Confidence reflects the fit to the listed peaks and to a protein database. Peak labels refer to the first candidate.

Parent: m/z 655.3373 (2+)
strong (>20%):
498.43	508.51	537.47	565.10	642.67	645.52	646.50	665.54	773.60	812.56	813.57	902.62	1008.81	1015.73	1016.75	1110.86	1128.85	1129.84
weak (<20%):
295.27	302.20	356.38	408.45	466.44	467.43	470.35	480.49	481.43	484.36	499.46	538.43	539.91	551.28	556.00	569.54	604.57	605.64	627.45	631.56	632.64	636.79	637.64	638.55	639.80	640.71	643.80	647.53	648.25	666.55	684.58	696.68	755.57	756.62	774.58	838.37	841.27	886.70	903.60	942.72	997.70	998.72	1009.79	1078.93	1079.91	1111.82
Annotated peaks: y2 295.27 | b3 302.20 | y3 408.45 | b5-H2O 480.49 | b5 498.43 | b5 isotope 499.46 | y4 537.47 | y4 isotope 538.43 | b6-H2O 627.45 | b6 645.52 | y5 665.54 | y5 isotope 666.55 | b7-H2O 755.57 | b7 773.60 | b7 isotope 774.58 | y6 812.56 | y6 isotope 813.57 | b8 902.62 | b8 isotope 903.60 | b9-H2O 997.70 | y8 1008.81 | y8 isotope 1009.79 | b9 1015.73 | b9 isotope 1016.75 | b10 1128.85 | b10 isotope 1129.84
Call: SVDPVFQELLY (0.99)
Modifications: none
Chemical formula: C62H92N12O19
Matched intensity: 64%
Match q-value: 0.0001
Precursor neutral mass: 1308.660 Da

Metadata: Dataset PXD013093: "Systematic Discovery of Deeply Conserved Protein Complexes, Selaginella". Sample source (organism): Selaginella moellendorffii. Conditions of this sample: run type: fraction series; material: green tissue; extract: native protein extract, size exclusion chromatography; fraction: SEC fraction 26. The proteins were cleaved with trypsin. Spectrometer: Orbitrap Fusion Lumos. Expect fragment mass errors of up to 0.5 m/z.